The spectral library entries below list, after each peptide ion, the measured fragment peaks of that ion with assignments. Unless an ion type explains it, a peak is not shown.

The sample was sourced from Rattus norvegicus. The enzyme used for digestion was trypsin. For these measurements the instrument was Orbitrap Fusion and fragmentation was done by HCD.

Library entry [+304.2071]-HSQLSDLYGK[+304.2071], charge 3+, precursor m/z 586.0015
136.076 32 immonium Y
183.113 2 internal-LS-H2O
198.087 5 internal-SQ-H2O
201.123 6 internal-LS
203.066 3 internal-SD
216.098 12 internal-SQ
221.092 2 internal-YG
221.640 30 b1 2+
256.151 11 b2-H2O 2+
265.156 12 b2 2+
298.140 4 internal-LSD-H2O
305.214 21 intact tag
316.150 6 internal-LSD
320.180 79 b3-H2O 2+
329.185 91 b3 2+
376.722 6 b4-H2O 2+
377.213 3 b4-NH3 2+
385.727 26 b4 2+
414.278 23 a1
420.239 19 b5-H2O 2+
429.244 6 b5 2+
442.273 60 b1
451.320 26 y1
477.752 22 b6-H2O 2+
478.244 4 b6-NH3 2+
486.757 50 b6 2+
501.310 5 a2
508.341 100 y2
511.295 26 b2-H2O
529.305 32 b2
629.369 5 a3
639.354 7 b3-H2O
657.364 22 b3
671.405 46 y3
742.452 2 a4
770.448 3 b4
784.489 5 y4
899.515 3 y5
972.506 8 b6
986.547 2 y6
Probability: 99%

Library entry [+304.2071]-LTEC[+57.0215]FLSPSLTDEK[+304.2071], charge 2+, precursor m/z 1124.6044
185.092 9 internal-SP
305.214 60 intact tag
390.303 47 a1
418.298 100 b1
451.320 54 y1
519.345 24 b2
562.350 7 y2-H2O
580.361 51 y2
648.388 39 b3
695.391 14 y3
780.424 26 a4
796.436 22 y4
808.418 42 b4
909.520 10 y5
927.491 27 a5
955.487 38 b5
1068.569 25 b6
1093.605 43 y7
1137.590 14 b7-H2O
1155.598 18 b7
1180.635 15 y8
Probability: 99%

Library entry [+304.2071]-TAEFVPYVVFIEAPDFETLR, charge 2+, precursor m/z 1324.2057
120.081 10 immonium F
136.076 4 immonium Y
158.092 4 y1-NH3
175.119 17 y1
187.144 5 internal-TL-CO
201.087 1 internal-AE
213.087 8 internal-PD
215.139 3 internal-TL
233.128 14 internal-PY-CO
247.144 3 internal-FV
249.124 2 internal-EF-CO
261.123 15 internal-PY
261.160 2 internal-FI
271.177 2 y2-NH3
277.118 6 internal-EF
284.124 2 internal-APD
288.203 6 y2
305.214 9 intact tag
348.155 1 internal-AEF
360.155 8 internal-PDF
360.192 18 internal-VPY
372.224 2 y3-NH3
378.166 4 internal-FET
378.267 8 a1
389.250 16 y3
390.203 2 internal-FIE
406.262 42 b1
449.304 5 a2
459.260 7 internal-VPYV
459.288 7 b2-H2O
473.240 2 internal-EFVP
477.299 30 b2
489.198 7 internal-PDFE
507.261 2 internal-FVPY
518.293 4 y4
578.348 17 a3
588.333 4 b3-H2O
606.342 100 b3
647.350 2 y5-H2O
648.335 2 y5-NH3
665.362 63 y5
719.412 2 internal-PYVVFI
725.416 35 a4
735.400 4 b4-H2O
753.410 88 b4
763.361 3 y6-NH3
780.387 3 y6
824.484 16 a5
834.468 2 b5-H2O
852.479 42 b5
860.415 3 y7-NH3
877.442 9 y7
948.478 20 y8
1077.519 6 y9
1112.594 4 b7
1190.603 3 y10
1211.662 2 b8
1337.671 6 y11
1436.741 5 y12
1437.742 7 y12 iso1
1778.915 3 y15-NH3
1795.927 14 y15
Probability: 99%

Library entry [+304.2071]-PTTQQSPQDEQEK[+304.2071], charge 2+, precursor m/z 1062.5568
305.214 85 intact tag
451.320 86 y1
470.189 11 internal-PQDE
475.319 24 a2
503.315 57 b2
576.366 15 a3
580.362 41 y2
586.351 15 b3-H2O
604.362 33 b3
691.393 15 y3-NH3
704.426 18 a4
708.421 25 y3
714.409 22 b4-H2O
732.420 54 b4
819.453 18 y4-H2O
837.462 31 y4
860.479 75 b5
919.516 11 a6
947.511 62 b6
952.491 17 y5
1054.046 25 prec-NH3 2+
1054.545 55 prec-NH3 2+ iso1
1080.542 10 y6
1177.600 77 y7
1178.603 100 y7 iso1
1264.632 32 y8
1265.634 38 y8 iso1
1287.642 18 b9
1288.651 27 b9 iso1
Probability: 99%

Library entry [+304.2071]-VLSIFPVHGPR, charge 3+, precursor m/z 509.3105
120.081 75 immonium F
169.134 15 internal-PV-CO
195.088 8 internal-HG
197.128 10 internal-PV
233.630 30 y4 2+
294.157 8 internal-VHG
305.215 13 intact tag
329.194 27 y3
331.690 18 y6 2+
334.187 12 internal-PVH
376.288 15 a1
404.283 55 b1
449.225 17 y4-NH3
466.252 44 y4
517.367 53 b2
565.321 19 y5
586.389 50 b3-H2O
604.399 72 b3
662.374 100 y6
699.473 21 b4-H2O
717.484 26 b4
809.441 28 y7
Probability: 99%